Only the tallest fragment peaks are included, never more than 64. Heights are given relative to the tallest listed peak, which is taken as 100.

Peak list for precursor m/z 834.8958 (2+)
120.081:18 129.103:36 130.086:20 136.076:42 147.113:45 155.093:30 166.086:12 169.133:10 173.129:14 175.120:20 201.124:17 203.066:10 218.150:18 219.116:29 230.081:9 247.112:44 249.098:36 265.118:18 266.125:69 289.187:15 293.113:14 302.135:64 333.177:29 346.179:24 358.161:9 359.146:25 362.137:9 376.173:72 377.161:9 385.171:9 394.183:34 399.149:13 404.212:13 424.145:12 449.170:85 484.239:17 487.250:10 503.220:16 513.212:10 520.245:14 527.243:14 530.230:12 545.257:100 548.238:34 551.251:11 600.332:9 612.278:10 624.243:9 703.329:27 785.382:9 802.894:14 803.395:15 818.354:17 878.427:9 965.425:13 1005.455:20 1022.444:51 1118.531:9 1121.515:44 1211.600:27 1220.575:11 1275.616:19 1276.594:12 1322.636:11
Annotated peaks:
y1-H2O+ 129.10
y1-NH3+ 130.09
y1+ 147.11
y2-NH3+ 201.12
y2+ 218.15
b2-NH3+ 249.10
b2+ 266.13
y3+ 289.19
b3-H2O+ 376.17
b3-NH3+ 377.16
b3+ 394.18
y4+ 404.21
y5-CH4SO+ 487.25
int(PWND) 513.21
y5+ 551.25
y6-CH4SO+ 600.33
int(PWNDV) 612.28
precursor-CH4SO++ 802.89
precursor-CH4SO++ isotope 803.40
y8+ 878.43
b8+ 1005.46
b9+ 1118.53
y11-CH4SO+ 1211.60
y11+ 1275.62
Suggested sequence: HQQPWNDVIM(ox)DAAK (0.99)
Modifications: oxidation on M10; Formula: C72H109N21O23S; Mass error: +2.7 ppm; Intensity explained: 36%

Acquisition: Organisms in this study: Caenorhabditis elegans and Homo sapiens. Protein cleavage by trypsin. Mass spectrometer: Q Exactive HF. Fragmentation method: HCD.